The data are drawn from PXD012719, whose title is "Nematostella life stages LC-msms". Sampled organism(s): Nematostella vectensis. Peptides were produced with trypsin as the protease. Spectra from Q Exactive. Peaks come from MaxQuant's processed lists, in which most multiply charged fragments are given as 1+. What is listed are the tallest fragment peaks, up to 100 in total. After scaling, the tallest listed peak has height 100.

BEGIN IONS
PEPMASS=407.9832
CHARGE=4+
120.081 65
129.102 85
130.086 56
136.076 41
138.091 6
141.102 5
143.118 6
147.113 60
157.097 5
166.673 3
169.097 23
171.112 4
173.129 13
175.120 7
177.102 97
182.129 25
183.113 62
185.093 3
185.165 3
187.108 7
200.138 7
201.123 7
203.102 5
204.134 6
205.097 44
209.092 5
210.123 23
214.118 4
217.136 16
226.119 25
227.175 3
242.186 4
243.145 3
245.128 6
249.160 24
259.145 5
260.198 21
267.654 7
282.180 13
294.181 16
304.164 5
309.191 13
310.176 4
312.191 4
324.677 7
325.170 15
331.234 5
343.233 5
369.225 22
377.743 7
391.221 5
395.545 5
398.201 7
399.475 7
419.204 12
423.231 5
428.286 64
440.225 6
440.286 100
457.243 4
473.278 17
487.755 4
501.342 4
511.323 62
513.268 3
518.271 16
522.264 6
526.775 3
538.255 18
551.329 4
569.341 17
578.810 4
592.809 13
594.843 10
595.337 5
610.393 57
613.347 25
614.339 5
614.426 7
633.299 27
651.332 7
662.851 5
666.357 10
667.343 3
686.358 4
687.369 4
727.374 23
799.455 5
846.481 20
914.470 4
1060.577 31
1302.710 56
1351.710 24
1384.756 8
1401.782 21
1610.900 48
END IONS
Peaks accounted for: y1 = 147.113, y2 = 260.198, y3 = 331.234, y4 = 428.286, y7 = 846.481, y8(2+) = 473.278, y9 = 1060.577, y10(2+) = 594.843, y11 = 1302.710, y12 = 1401.782, b5 = 569.341, b12(3+) = 457.243, y1-H2O = 129.102, y1-NH3 = 130.086, y2-H2O = 242.186, y12-NH3 = 1384.756, b2-H2O = 210.123, b3-H2O = 309.191, b3-NH3 = 310.176, b4-H2O = 423.231, b5-H2O = 551.329, b6-H2O = 666.357, b6-NH3 = 667.343, b10-NH3(2+) = 592.809, b12-H2O = 1351.710, a2 = 200.138, int PAL = 282.180, int FRD = 419.204, int RDPA = 440.225, int DVFR = 518.271, imm(F) = 120.081
Interpretation: QVVNKDVFRDPALK
Assignment confidence: 99%
Lower-ranked matches: none found
Mods: none
Formula: C73H121N21O21
Calculated mass: 1627.9046 Da
Precursor error: -0.5 ppm
Bond coverage: 10 of 13
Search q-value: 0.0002
Species: Nematostella vectensis
Neutral mass: 1627.904 Da